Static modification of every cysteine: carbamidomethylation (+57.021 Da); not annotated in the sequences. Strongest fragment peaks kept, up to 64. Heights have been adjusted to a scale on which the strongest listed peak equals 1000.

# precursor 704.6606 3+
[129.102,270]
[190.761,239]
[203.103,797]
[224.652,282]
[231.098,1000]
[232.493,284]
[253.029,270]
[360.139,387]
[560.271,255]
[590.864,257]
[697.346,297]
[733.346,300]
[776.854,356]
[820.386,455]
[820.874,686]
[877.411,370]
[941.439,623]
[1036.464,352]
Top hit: TEELSSSQTLSHDGGFFNR [very likely]
PTMs: none
Molecular formula: C89H134N26O34
Matched intensity: 61%
Bonds covered: 7 of 18
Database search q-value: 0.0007
Protein's organism: Homo sapiens
Precursor neutral mass: 2110.960 Da
Order not shown by the fragments: T1-E2, S7-L10, S11-D13, G14-R19
Marked peaks: 231.10: b2, 203.10: a2, 941.44: y17(2+), 820.39: y15(2+), 360.14: b3, 776.85: y14(2+), 1036.46: y9, 733.35: y13(2+), 697.35: y6

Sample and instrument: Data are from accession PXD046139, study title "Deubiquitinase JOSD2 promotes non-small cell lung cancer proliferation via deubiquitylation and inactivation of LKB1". The origin of the sample is Homo sapiens. The sample: material: cell lysate affinity pull-down. Peptides were produced with trypsin as the protease. The spectra come from Q Exactive Plus, and fragmentation was by HCD.